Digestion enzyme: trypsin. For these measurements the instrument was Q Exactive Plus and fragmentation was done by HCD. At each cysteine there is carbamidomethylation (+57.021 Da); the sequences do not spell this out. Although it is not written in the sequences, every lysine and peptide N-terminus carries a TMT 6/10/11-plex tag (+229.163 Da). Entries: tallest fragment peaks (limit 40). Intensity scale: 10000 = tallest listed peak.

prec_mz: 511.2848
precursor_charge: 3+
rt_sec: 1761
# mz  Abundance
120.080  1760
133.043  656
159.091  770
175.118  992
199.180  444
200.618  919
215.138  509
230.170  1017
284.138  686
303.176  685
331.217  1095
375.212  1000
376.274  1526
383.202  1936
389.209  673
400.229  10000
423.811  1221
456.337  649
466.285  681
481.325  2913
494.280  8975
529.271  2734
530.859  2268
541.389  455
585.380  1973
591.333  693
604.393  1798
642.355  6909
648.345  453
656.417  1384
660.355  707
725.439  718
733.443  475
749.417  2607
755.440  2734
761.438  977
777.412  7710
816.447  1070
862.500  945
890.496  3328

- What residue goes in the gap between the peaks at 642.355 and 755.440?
  Delta = 113.085; match: leucine or isoleucine (L/I) (residue mass 113.084).

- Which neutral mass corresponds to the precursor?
  Mass (neutral) 1530.833 Da, computed as (m/z − 1.00728) × 3.

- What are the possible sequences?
  TYPWLLEPGAR
Confidence in the match: 0.99

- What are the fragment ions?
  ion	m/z
y1	175.118
y3	303.176
y4	400.229
y4++	200.618
y5	529.271
y6	642.355
y7	755.440
b1	331.217
b2	494.280
b3	591.333
b4	777.412
b5	890.496
y4-NH3	383.202
a2	466.285
a4	749.417
a5	862.500
int. PW	284.138
imm(W)	159.091
intact tag	230.170

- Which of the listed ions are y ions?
  y1, y3, y4, y5, y6 and y7.